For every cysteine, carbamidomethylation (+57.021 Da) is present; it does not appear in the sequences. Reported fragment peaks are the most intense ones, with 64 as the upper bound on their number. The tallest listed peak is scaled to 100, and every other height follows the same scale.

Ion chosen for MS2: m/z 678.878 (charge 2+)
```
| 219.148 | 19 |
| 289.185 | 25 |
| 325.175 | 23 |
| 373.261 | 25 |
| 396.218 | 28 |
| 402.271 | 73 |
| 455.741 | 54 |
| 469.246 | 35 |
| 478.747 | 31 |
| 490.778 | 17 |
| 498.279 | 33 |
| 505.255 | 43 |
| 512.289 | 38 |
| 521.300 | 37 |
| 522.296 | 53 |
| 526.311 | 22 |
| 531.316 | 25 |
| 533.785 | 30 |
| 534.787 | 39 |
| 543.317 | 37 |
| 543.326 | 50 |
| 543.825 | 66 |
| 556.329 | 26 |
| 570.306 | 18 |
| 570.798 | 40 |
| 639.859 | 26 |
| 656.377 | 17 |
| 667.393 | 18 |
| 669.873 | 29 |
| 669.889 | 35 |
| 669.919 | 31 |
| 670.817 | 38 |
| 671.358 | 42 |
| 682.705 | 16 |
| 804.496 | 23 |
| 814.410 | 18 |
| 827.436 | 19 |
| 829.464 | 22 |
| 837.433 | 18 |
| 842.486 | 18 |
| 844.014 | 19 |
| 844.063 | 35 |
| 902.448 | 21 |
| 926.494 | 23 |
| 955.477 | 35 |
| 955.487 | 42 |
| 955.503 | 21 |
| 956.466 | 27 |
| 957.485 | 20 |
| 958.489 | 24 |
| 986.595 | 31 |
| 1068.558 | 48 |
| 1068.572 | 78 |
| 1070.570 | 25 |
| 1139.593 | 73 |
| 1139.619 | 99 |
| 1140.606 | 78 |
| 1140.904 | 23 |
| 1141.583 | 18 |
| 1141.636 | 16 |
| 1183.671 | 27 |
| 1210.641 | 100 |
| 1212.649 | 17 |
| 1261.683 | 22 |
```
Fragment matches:
289.185: y3
402.271: y4
469.246: b9-H2O++
531.316: y5
534.787: b10++
543.317: y10++
570.306: b11++
669.873: parent-H2O++
842.486: y8
955.487: b9
1068.572: b10
1139.593: b11
1140.606: b11 13C
1210.641: b12
Top candidate: AAESRPITEIAAK (confidence 0.99)
Mods: none; Formula: C58H101N17O20; Theoretical neutral mass: 1355.7409 Da; Share of listed intensity explained: 31%; Bond coverage: 7 of 12; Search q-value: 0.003; Neutral mass: 1355.741 Da

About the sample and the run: Material from Candidatus Lokiarchaeum ossiferum was analysed. The study asks which proteins interact with the archaeal actin homologue (Lokiactin) in the Asgard archaeon Candidatus Lokiarchaeum ossiferum, as part of work on actin-dependent protrusion dynamics and crawling motility. Formaldehyde-crosslinked enrichment cultures were lysed, and Lokiactin complexes were immunoprecipitated with an anti-Lokiactin antibody, with IgG beads as the negative control, in replicate pull-downs. Experimental condition: material: formaldehyde-crosslinked cell lysate; treatment: anti-Lokiactin antibody pull-down; extract: immunoprecipitation, on-bead digest. Protease for the digest: trypsin. What were the spectra measured on? timsTOF HT.